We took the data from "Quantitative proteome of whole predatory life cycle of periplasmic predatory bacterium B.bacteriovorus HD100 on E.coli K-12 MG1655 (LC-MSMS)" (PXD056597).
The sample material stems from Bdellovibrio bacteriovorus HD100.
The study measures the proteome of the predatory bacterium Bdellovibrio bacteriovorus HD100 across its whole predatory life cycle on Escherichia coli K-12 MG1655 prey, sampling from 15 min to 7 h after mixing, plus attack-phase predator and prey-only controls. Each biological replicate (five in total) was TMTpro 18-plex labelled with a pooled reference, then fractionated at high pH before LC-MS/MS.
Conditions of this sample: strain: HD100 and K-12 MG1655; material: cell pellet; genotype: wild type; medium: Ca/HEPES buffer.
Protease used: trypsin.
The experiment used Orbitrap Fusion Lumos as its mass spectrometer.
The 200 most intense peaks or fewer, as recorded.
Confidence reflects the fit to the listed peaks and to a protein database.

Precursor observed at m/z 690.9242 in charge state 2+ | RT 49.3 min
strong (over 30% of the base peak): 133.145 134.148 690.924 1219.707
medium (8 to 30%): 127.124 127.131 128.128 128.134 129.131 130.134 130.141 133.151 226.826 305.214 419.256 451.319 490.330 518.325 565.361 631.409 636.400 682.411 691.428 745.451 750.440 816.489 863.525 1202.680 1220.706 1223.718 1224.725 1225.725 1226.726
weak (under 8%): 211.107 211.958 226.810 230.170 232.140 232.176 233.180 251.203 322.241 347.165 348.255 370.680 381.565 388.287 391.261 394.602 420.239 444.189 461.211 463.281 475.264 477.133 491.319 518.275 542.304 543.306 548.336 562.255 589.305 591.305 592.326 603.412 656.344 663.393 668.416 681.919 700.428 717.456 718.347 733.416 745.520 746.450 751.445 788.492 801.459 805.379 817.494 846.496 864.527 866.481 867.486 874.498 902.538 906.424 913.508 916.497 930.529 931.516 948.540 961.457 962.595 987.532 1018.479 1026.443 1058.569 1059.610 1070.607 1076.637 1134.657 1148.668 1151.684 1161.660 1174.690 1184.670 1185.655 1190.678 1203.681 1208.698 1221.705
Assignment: (tmtpro)-NVLNANK(tmtpro) (firm, 99%)
Modifications: a TMTpro tag on the N-terminus and a TMTpro tag on K7; Elemental formula: C48[13C]14H107N13[15N]4O17; Calculated mass: 1379.8382 Da; Source protein: Microtubule binding protein (Bd1167, Q6MNS1); Protein positions: 134-140; Protein's organism: Bdellovibrio bacteriovorus
Annotation: 127.124 tag reporter | 127.131 tag reporter | 128.128 tag reporter | 128.134 tag reporter | 129.131 tag reporter | 130.134 tag reporter | 130.141 tag reporter | 133.145 tag reporter | 133.151 tag reporter | 134.148 tag reporter | 305.214 intact tag | 391.261 a1 | 419.256 b1 | 451.319 y1 | 490.330 a2 | 518.325 b2 | 548.336 y2-NH3 | 565.361 y2 | 603.412 a3 | 631.409 b3 | 636.400 y3 | 681.919 parent-H2O^2 | 682.411 parent-NH3^2 | 690.924 parent^2 | 691.428 parent^2+i | 717.456 a4 | 733.416 y4-NH3 | 745.451 b4 | 746.450 b4+i | 750.440 y4 | 751.445 y4+i | 788.492 a5 | 816.489 b5 | 817.494 b5+i | 846.496 y5-NH3 | 863.525 y5 | 864.527 y5+i | 902.538 a6 | 913.508 b6-NH3 | 930.529 b6 | 962.595 y6